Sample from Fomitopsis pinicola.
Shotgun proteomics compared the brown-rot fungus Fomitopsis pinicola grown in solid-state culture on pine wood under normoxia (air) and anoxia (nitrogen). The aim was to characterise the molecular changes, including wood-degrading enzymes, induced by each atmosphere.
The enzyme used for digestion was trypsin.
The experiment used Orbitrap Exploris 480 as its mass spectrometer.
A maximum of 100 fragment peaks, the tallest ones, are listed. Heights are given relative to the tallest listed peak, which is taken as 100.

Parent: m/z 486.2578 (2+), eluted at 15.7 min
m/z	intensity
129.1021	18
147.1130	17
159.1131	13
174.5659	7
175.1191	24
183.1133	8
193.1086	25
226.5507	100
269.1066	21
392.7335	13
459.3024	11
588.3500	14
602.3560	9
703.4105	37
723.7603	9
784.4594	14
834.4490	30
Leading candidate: HMTQSVLR
Estimated confidence: high
Backbone bonds with an ion: 4 of 7 | Precursor neutral mass: 970.501 Da | Order taken from the database: Q4-L7
Peak assignments: y6 703.41; y7 834.45; y1 175.12; b2 269.11; y5 602.36